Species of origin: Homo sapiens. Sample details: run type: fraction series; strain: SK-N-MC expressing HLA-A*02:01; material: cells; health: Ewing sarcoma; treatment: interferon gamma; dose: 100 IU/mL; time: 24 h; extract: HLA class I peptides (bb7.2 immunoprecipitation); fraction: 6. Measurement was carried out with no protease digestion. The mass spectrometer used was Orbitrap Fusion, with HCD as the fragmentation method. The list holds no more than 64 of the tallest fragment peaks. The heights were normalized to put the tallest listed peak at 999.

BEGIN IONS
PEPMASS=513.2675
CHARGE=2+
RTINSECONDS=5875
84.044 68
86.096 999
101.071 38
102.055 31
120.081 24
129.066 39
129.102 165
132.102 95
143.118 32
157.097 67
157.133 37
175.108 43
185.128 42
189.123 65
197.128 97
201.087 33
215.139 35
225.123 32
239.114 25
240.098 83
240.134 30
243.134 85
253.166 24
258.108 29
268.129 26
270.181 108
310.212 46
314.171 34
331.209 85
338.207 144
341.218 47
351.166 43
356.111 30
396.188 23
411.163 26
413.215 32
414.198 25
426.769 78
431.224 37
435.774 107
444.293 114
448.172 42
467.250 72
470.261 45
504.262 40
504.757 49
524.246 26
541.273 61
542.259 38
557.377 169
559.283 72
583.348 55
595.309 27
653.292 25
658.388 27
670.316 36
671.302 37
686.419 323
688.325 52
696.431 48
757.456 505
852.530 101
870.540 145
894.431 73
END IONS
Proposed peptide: (pyro)-QLLEQQNGL, probability 0.99
Modified residues: cyclisation to pyroglutamate on the N-terminus
Elemental formula: C44H72N12O16
Calculated monoisotopic mass: 1024.5189 Da
Mass error: +1.5 ppm
Matched intensity: 42%
Backbone bonds with an ion: 6 of 8
Species: Homo sapiens
Order not shown by the fragments: Q1-L2, Q6-N7
Labelled peaks: 132.102 is y1; 189.123 is y2; 431.224 is y4; 559.283 is y5; 688.325 is y6; 225.123 is b2; 338.207 is b3; 467.250 is b4; 595.309 is b5; 894.431 is b8; 413.215 is y4-H2O; 414.198 is y4-NH3; 542.259 is y5-NH3; 670.316 is y6-H2O; 671.302 is y6-NH3; 84.044 is a1; 197.128 is a2; 310.212 is a3; 504.262 is p-H2O^2; 504.757 is p-NH3^2; 86.096 is L/I immonium; 101.071 is Q immonium; 102.055 is E immonium